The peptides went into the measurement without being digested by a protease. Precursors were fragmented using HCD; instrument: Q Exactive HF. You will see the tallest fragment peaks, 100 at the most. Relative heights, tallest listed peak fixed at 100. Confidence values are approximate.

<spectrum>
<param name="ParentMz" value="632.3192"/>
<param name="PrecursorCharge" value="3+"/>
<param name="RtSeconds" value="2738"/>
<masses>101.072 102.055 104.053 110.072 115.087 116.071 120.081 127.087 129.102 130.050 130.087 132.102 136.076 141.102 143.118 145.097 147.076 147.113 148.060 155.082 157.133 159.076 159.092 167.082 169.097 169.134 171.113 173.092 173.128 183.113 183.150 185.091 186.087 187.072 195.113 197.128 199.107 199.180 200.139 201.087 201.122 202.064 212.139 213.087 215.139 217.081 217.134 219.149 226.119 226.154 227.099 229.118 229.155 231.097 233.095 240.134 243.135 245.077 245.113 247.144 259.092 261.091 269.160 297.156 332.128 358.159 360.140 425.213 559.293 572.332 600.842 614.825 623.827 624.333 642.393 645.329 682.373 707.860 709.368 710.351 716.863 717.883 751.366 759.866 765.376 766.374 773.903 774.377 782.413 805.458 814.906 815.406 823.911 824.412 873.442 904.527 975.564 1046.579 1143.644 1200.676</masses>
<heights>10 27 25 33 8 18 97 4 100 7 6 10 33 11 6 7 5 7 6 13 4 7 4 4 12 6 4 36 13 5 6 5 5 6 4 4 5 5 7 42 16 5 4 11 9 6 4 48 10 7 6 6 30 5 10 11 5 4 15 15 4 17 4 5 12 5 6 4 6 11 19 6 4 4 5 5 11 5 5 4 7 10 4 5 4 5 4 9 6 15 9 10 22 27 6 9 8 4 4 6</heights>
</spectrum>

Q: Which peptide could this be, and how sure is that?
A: AEMEAYGPAAVYLRKPE
ID confidence: secure, 99%

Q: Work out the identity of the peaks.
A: E immonium at 102.055 | M immonium at 104.053 | y1-H2O at 130.050 | Y immonium at 136.076 | y1 at 148.060 | a2 at 173.092 | b2 at 201.087 | GPA internal at 226.119 | PAA internal at 240.134 | y2 at 245.113 | GPAA internal at 297.156 | b3 at 332.128 | y10^2 at 572.332 | y11^2 at 600.842 | y5 at 642.393 | y12^2 at 682.373 | y14-NH3^2 at 773.903 | y14^2 at 782.413 | y6 at 805.458 | y7 at 904.527 | y8 at 975.564 | y10 at 1143.644 | y11 at 1200.676

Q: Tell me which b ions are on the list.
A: b2 and b3.

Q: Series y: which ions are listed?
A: y1, y2, y5, y6, y7, y8, y10, y11, y12 and y14.

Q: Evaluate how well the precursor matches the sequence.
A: The mass error is +3.3 ppm, as the calculated m/z is 632.3171.

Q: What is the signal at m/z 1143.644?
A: m/z: 1143.644 | Ion: y10 | Description: the last 10 residues (PAAVYLRKPE), charge 1+